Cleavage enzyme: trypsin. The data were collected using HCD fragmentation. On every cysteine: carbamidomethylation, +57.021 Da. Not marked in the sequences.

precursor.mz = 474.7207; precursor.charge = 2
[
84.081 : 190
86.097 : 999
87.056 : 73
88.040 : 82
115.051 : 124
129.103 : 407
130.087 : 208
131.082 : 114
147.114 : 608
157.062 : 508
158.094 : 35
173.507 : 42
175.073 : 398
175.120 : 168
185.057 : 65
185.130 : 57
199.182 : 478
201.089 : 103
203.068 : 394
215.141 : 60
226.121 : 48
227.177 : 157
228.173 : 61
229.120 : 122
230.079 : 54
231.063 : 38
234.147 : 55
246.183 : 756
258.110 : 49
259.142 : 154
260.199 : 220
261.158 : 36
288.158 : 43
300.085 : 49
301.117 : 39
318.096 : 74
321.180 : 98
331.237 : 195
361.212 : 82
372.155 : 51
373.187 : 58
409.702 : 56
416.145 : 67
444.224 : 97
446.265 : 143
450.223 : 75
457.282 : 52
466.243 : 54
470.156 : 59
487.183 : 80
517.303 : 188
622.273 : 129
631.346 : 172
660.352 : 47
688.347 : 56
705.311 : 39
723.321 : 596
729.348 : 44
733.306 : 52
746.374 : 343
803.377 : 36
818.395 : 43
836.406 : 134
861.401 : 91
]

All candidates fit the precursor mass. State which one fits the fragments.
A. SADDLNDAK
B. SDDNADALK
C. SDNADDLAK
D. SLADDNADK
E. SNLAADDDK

Answer B: SDDNADALK. Number of matched b and y ions: 2 for A, 10 for B, 6 for C, 2 for D and 2 for E.

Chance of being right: 99%
Fragment assignments: y1 = 147.114; y2 = 260.199; y3 = 331.237; y4 = 446.265; y5 = 517.303; y6 = 631.346; y7 = 746.374; y8 = 861.401; b2 = 203.068; b3 = 318.096; y1-H2O = 129.103; y1-NH3 = 130.087; y7-NH3 = 729.348; b2-H2O = 185.057; b3-H2O = 300.085; a2 = 175.073; internal AL = 185.130; internal DN = 230.079; internal DD = 231.063; internal ADA = 258.110; internal DNA = 301.117; internal NADA = 372.155; internal DDNA = 416.145; imm(K-NH3) = 84.081; imm(L/I) = 86.097; imm(N) = 87.056; imm(D) = 88.040